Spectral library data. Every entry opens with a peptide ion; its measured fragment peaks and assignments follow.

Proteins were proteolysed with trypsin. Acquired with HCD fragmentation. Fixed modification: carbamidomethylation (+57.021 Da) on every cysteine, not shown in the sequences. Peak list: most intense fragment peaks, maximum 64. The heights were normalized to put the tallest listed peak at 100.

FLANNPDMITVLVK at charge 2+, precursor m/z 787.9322
147.11: 18 <y1>
184.07: 5
185.17: 7 <VL-CO internal>
186.09: 14 <AN internal>
201.12: 5 <TV internal>
212.07: 4
213.09: 8 <PD internal>
213.16: 5 <VL internal>
217.10: 8
229.09: 6 <NN internal>
233.16: 82 <a2>
246.18: 14 <y2>
260.20: 5
261.16: 57 <b2>
283.10: 7
299.17: 4 <LAN internal>
300.13: 12 <ANN internal>
313.15: 17
314.21: 6 <ITV internal>
330.18: 4
332.20: 13 <b3>
344.13: 13 <PDM internal>
359.27: 21 <y3>
383.12: 6
401.22: 9
413.21: 4 <LANN internal>
429.21: 8 <b4-NH3>
445.25: 5
446.24: 7 <b4>
457.21: 14 <PDMI internal>
458.33: 10 <y4>
498.23: 11
508.30: 12 <y9++>
515.26: 10
526.23: 12
540.25: 12
543.26: 11 <b5-NH3>
548.29: 12
558.26: 10 <PDMIT internal>
559.38: 29 <y5>
560.28: 9 <b5>
639.32: 18
640.83: 5
641.33: 7
657.33: 15 <PDMITV internal>
672.47: 13 <y6>
738.31: 6
746.37: 6
752.40: 7
753.38: 4
770.42: 14
803.51: 13
833.40: 4
869.49: 7
875.50: 4
918.55: 9
919.53: 4
921.42: 4
1015.58: 100 <y9>
1129.62: 17 <y10>
1243.67: 13 <y11>
1254.64: 5
1259.66: 7
1314.70: 18 <y12>
Estimated confidence: 0.99

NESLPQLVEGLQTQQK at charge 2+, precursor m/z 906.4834
147.11: 12 <y1>
171.08: 7
178.84: 5
189.09: 40 <ES-CO internal>
199.07: 7 <ES-H2O internal>
210.73: 4
215.14: 4
216.10: 6 <a2>
217.08: 53 <ES internal>
226.08: 12 <b2-H2O>
226.12: 29 <PQ internal>
234.12: 5
244.09: 66 <b2>
248.16: 12
275.17: 5 <y2>
282.14: 5 <EGL-H2O internal>
283.11: 6
291.17: 5
296.09: 7
300.16: 7 <EGL internal>
301.12: 9
313.11: 91 <b3-H2O>
319.14: 6
328.12: 5
331.13: 24 <b3>
335.19: 36
339.20: 23 <LPQ internal>
346.13: 8
373.21: 11
386.20: 7 <y3-NH3>
402.18: 6
405.22: 5
406.23: 51
426.20: 20 <b4-H2O>
438.27: 5 <PQLV internal>
448.18: 6
464.14: 6
472.18: 7
482.16: 7
500.17: 24
504.28: 10 <y4>
505.30: 20
532.22: 5
545.40: 5
629.23: 7
632.34: 8 <y5>
634.35: 12
647.24: 8
664.26: 10
684.88: 25 <y12++>
790.43: 60
802.45: 30 <y7>
846.45: 30
931.49: 48 <y8>
951.46: 11
977.50: 6
983.46: 7
1030.56: 21 <y9>
1114.53: 7
1116.55: 8
1125.48: 8
1133.43: 7
1143.63: 27 <y10>
1368.76: 100 <y12>
Estimated confidence: 0.99

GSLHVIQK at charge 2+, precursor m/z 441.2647
143.12: 23
147.11: 57 <y1>
171.11: 34
175.12: 34
190.05: 21
209.14: 10
223.15: 8
235.07: 20
237.13: 32
240.13: 46 <b3-H2O>
242.15: 10
244.16: 15 <y4++>
249.16: 52
251.15: 21
257.16: 18 <y2-H2O>
258.14: 33 <b3>
272.13: 8
275.17: 24 <y2>
277.65: 22
289.16: 24
290.18: 19
306.16: 30
312.69: 34 <y5++>
327.17: 19
332.21: 16
338.18: 21 <SLH internal>
340.71: 19
341.21: 10
350.22: 45 <LHV internal>
355.70: 25
367.21: 26 <a4>
369.24: 16 <y6++>
374.21: 24
384.22: 10
388.26: 38 <y3>
391.22: 8
395.20: 69 <b4>
402.25: 7
417.25: 16
418.20: 32
432.76: 16
463.30: 8 <LHVI internal>
466.28: 42 <a5>
476.26: 8 <b5-H2O>
487.32: 37 <y4>
494.27: 82 <b5>
503.29: 25
518.21: 8
533.23: 16
543.35: 18
554.30: 19
559.31: 9
579.36: 8 <a6>
589.35: 9 <b6-H2O>
604.27: 100
607.35: 49 <b6>
611.33: 74
618.32: 37
624.38: 47 <y5>
710.40: 40
717.35: 24
719.36: 10
781.43: 19
859.46: 48
Estimated confidence: 0.99

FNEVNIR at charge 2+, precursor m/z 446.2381
145.05: 32
147.11: 2
149.02: 6
149.04: 7
162.08: 12
167.05: 9
168.06: 2
175.09: 3
175.12: 19 <y1>
183.11: 2
184.17: 2
200.14: 4 <NI-CO internal>
202.11: 100
214.12: 2 <VN internal>
217.10: 22
223.06: 3
225.04: 7
226.08: 2 <NE-H2O internal>
228.13: 2 <NI internal>
234.12: 2 <a2>
243.09: 3
244.09: 2 <NE internal>
245.09: 15 <b2-NH3>
247.11: 2
248.16: 2
262.12: 22 <b2>
271.18: 6 <y2-NH3>
288.20: 9 <y2>
306.12: 12
314.13: 4
326.36: 2
326.79: 2
341.02: 2
342.01: 4
343.16: 3 <NEV internal>
346.15: 59
359.03: 28
360.03: 58
361.03: 41
374.13: 9 <b3-NH3>
385.22: 6 <y3-NH3>
391.16: 6 <b3>
402.25: 44 <y3>
409.35: 2
412.23: 2
427.20: 6
432.28: 2
438.25: 3
452.54: 2
501.31: 40 <y4>
525.47: 2
531.34: 3
602.39: 7
612.34: 8 <y5-H2O>
613.33: 3 <y5-NH3>
630.35: 64 <y5>
647.82: 2
662.29: 2
709.37: 3
710.35: 3
727.37: 22 <y6-NH3>
729.37: 2
744.40: 60 <y6>
755.38: 3
Estimated confidence: 0.99

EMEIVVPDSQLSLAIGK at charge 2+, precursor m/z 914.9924
167.08: 6
185.09: 3
197.13: 3 <VP internal>
204.13: 7 <y2>
213.16: 4 <IV internal>
215.08: 5
215.14: 4 <EI-CO internal>
229.12: 6
231.10: 6
233.10: 9 <a2>
243.08: 15 <b2-H2O>
243.13: 10 <EI internal>
261.09: 17 <b2>
328.19: 4
342.20: 7 <EIV internal>
344.13: 4
360.16: 4
372.12: 20 <b3-H2O>
374.17: 8 <MEI internal>
388.26: 6 <y4>
390.13: 44 <b3>
428.18: 9 <PDSQ internal>
441.27: 3 <EIVV internal>
444.18: 5
457.21: 7
471.25: 5
473.24: 5 <MEIV internal>
475.22: 6 <a4>
485.21: 15 <b4-H2O>
489.20: 14
501.34: 6 <y5>
503.22: 25 <b4>
541.26: 9 <PDSQL internal>
557.26: 4
564.82: 4 <y11++>
574.29: 7 <a5>
584.27: 4 <b5-H2O>
588.27: 5
588.37: 8 <y6>
602.28: 21 <b5>
610.28: 5
628.29: 4 <PDSQLS internal>
701.35: 3 <b6>
701.46: 3 <y7>
715.38: 6
723.36: 6
741.38: 6
794.40: 10
812.41: 16
814.46: 7
907.50: 4
911.49: 4
925.50: 9
927.53: 8
1024.57: 4
1040.63: 6
1110.61: 4 <y11-H2O>
1128.63: 100 <y11>
1169.66: 10
1227.69: 31 <y12>
1268.73: 6
1269.72: 4
1326.76: 15 <y13>
1484.79: 3
Estimated confidence: 0.99